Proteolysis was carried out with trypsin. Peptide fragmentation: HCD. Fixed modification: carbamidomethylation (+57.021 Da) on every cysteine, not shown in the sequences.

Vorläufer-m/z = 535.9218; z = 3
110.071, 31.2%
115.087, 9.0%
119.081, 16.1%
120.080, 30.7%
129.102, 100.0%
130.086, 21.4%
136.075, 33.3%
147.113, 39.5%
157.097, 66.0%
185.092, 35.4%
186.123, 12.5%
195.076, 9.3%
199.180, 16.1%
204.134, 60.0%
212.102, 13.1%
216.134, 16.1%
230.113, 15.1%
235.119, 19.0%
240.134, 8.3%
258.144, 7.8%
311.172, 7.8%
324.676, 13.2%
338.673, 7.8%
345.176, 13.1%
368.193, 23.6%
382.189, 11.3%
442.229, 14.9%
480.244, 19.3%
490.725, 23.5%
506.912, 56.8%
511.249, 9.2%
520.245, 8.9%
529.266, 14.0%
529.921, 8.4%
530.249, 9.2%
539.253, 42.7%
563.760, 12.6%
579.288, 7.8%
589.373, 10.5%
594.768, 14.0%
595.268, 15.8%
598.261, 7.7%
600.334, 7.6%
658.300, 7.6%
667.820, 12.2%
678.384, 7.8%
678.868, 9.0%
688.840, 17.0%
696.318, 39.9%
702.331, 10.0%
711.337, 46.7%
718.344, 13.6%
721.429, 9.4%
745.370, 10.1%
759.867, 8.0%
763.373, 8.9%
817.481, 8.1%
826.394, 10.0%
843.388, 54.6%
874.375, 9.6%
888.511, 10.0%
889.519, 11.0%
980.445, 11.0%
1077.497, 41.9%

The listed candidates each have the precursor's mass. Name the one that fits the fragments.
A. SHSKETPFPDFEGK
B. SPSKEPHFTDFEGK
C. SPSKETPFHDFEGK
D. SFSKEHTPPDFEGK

Candidate B. b and y ions matched in the spectrum: 6 for A, 18 for B, 12 for C and 7 for D.

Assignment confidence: very high
Labelled peaks: 147.11 is y1; 204.13 is y2; 480.24 is y4; 595.27 is y5; 696.32 is y6; 843.39 is y7; 980.45 is y8; 490.73 is y8²⁺; 1077.50 is y9; 539.25 is y9²⁺; 667.82 is y11²⁺; 711.34 is y12²⁺; 759.87 is y13²⁺; 506.91 is y13³⁺; 185.09 is b2; 529.27 is b5; 763.37 is b7; 382.19 is b7²⁺; 563.76 is b10²⁺; 129.10 is y1-H2O; 130.09 is y1-NH3; 186.12 is y2-H2O; 594.77 is y10-H2O²⁺; 702.33 is y12-H2O²⁺; 511.25 is b5-H2O; 157.10 is a2; 529.92 is p-H2O³⁺; 530.25 is p-NH3³⁺; 216.13 is SK internal; 235.12 is PH internal; 240.13 is KE-H2O internal; 258.14 is KE internal; 345.18 is SKE internal; 442.23 is PSKE internal; 598.26 is PHFTD internal; 110.07 is imm H; 120.08 is imm F